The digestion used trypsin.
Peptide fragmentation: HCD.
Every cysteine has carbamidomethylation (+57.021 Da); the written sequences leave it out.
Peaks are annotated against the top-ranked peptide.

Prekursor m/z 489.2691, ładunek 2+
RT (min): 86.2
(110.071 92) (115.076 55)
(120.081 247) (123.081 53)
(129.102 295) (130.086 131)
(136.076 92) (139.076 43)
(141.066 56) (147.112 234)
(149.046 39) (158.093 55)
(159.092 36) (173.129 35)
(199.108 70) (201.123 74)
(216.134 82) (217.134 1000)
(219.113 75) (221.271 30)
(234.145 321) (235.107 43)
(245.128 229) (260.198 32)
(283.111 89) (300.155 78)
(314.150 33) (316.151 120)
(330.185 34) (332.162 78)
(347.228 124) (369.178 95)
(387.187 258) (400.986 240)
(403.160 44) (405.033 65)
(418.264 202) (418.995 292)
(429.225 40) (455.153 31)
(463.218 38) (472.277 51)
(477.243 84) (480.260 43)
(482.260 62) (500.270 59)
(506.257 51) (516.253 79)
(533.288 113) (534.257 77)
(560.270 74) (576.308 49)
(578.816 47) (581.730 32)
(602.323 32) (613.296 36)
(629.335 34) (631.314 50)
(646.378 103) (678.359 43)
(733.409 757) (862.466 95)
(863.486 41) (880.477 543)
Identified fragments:
* 147.112 = y1
* 234.145 = y2
* 347.228 = y3
* 418.264 = y4
* 533.288 = y5
* 646.378 = y6
* 733.409 = y7
* 880.477 = y8
* 245.128 = b2
* 332.162 = b3
* 560.270 = b5
* 631.314 = b6
* 129.102 = y1-H2O
* 130.086 = y1-NH3
* 216.134 = y2-H2O
* 201.123 = y4-NH3++
* 862.466 = y8-H2O
* 314.150 = b3-H2O
* 613.296 = b6-H2O
* 217.134 = a2
* 480.260 = p-H2O++
* 235.107 = int. FS
* 300.155 = int. LDA
* 316.151 = int. SLD
* 387.187 = int. SLDA
* 463.218 = int. FSLD
* 120.081 = imm(F)
Top hit: PFSLDALSK
Assignment confidence: 99%
PTMs: none; Chemical formula: C45H72N10O14; Mass error: +0.7 ppm